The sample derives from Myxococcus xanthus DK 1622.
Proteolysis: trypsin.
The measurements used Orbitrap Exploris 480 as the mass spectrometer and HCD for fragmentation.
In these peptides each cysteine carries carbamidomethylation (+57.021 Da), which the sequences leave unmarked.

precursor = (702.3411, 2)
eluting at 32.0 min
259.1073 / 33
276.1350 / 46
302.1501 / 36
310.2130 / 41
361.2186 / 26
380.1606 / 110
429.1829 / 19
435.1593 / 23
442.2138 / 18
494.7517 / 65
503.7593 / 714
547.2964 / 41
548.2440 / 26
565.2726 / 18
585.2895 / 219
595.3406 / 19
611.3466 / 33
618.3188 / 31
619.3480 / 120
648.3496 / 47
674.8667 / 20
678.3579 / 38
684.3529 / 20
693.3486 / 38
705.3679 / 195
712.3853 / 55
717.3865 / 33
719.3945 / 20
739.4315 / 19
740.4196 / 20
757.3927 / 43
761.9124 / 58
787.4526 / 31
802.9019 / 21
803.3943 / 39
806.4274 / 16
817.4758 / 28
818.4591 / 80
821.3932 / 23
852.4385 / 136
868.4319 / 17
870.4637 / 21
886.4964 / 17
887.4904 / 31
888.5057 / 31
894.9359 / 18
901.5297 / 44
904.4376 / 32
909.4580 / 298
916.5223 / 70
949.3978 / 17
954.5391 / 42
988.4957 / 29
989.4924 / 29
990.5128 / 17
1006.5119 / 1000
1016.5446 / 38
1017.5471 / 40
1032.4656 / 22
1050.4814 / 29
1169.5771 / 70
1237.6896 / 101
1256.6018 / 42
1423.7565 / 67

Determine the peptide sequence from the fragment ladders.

Precursor: m/z 702.3411; charge: 2+; neutral mass: 1402.668 Da.

y ladder, starting at 19.018 for water plus a proton, read from the C-terminus:
y(n) 361.2186: +342.2008 = a stretch of undetermined residues
y(n) 547.2964: +186.0778 = W
y(n) 648.3496: +101.0532 = T
y(n) 705.3679: +57.0183 = G
y(n) 852.4385: +147.0706 = F
y(n) 909.4580: +57.0195 = G
y(n) 1006.5119: +97.0539 = P
y(n) 1169.5771: +163.0652 = Y
y(n) 1256.6018: +87.0247 = S
Gap between the last y ion and the whole peptide (MH+): 147.07 = F

These singly charged ions give only part of the sequence: FSYPGFGTW{342.2008}.

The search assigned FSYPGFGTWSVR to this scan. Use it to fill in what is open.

342.2008 Da is SVR, whose residues add up to 342.202.
The whole peptide comes to 1402.667 Da, against 1402.668 measured.

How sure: very high, 99%
Ions assigned: 361.2186 -> y3; 547.2964 -> y4; 648.3496 -> y5; 705.3679 -> y6; 852.4385 -> y7; 909.4580 -> y8; 1006.5119 -> y9; 503.7593 -> y9 2+; 1169.5771 -> y10; 585.2895 -> y10 2+; 1256.6018 -> y11; 988.4957 -> y9-H2O; 989.4924 -> y9-NH3; 494.7517 -> y9-H2O 2+; 380.1606 -> b3-H2O; 302.1501 -> PGF internal
Likely co-fragmented peptide: FQPVLVGEPSVHDTISILR (3+, m/z 703.06): 276.1350 -> b2; 817.4758 -> y7; 954.5391 -> y8; 1237.6896 -> y11; 1423.7565 -> y13